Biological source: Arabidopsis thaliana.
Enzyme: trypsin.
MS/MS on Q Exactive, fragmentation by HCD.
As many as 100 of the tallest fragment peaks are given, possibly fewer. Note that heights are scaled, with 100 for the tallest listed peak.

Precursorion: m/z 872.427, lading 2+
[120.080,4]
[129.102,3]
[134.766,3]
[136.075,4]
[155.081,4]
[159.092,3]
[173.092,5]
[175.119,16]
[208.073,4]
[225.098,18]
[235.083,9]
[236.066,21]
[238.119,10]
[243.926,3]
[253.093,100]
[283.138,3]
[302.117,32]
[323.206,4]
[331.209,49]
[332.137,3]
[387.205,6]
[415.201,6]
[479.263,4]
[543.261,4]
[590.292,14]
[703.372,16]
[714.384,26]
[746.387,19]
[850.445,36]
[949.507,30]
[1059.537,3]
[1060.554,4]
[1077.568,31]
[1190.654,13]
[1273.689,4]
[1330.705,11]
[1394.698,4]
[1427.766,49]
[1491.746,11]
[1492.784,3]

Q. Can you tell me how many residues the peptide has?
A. Length: 16 residues.

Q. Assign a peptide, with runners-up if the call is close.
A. DHPGM[Oxidation]IQVFLGSDGVR
Match confidence: confident

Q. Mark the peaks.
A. 175.119 -> y1 | 331.209 -> y3 | 590.292 -> y6 | 703.372 -> y7 | 850.445 -> y8 | 949.507 -> y9 | 1077.568 -> y10 | 1190.654 -> y11 | 1394.698 -> y13 | 1491.746 -> y14 | 746.387 -> y14^2 | 253.093 -> b2 | 1060.554 -> y10-NH3 | 1273.689 -> y12-CH4SO | 1330.705 -> y13-CH4SO | 1427.766 -> y14-CH4SO | 714.384 -> y14-CH4SO^2 | 235.083 -> b2-H2O | 332.137 -> b3-H2O | 225.098 -> a2 | 155.081 -> internal PG | 302.117 -> internal PGM[Oxidation] | 415.201 -> internal PGM[Oxidation]I | 543.261 -> internal PGM[Oxidation]IQ | 120.080 -> immonium F

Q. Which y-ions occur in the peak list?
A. y1, y3, y6, y7, y8, y9, y10, y11, y13 and y14.

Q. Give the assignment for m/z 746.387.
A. m/z 746.387: y14^2, the last 14 residues (PGMIQVFLGSDGVR), charge 2+.